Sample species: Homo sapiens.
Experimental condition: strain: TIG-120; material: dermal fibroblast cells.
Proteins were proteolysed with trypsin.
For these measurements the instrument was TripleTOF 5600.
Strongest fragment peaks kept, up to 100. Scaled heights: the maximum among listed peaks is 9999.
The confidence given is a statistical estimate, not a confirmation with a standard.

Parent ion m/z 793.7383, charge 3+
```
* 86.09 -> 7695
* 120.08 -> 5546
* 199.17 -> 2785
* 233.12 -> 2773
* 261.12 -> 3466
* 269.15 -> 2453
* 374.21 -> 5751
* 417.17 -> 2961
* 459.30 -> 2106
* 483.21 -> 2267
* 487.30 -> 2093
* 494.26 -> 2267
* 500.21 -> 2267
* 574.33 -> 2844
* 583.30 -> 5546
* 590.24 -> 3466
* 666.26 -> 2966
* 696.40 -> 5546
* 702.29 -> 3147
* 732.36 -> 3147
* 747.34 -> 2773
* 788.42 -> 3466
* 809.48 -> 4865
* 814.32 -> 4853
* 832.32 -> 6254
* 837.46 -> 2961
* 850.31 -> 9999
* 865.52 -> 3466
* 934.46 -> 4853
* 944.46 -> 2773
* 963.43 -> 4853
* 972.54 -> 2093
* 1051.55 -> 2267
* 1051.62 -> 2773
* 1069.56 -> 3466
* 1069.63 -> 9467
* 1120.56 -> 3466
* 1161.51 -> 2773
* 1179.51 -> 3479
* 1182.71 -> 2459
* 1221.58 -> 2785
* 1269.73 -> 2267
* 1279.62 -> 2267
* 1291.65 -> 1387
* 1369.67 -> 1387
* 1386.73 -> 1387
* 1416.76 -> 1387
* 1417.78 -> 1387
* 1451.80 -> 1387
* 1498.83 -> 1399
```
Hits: {"QEGETSSMIFSIPYIISYVSK": "90%"}
Mods: none
Chemical formula: C108H167N23O35S
Share of listed intensity explained: 24%
From protein: Oxaloacetate tautomerase FAHD1, mitochondrial (FAHD1, Q6P587)
Organism: Homo sapiens
Observed mass: 2378.193 Da
Marked peaks:
583.30 → y5
696.40 → y6
809.48 → y7
972.54 → y8
1269.73 → y11
1416.76 → y12
850.31 → b8
832.32 → b8-H2O
1179.51 → b11-H2O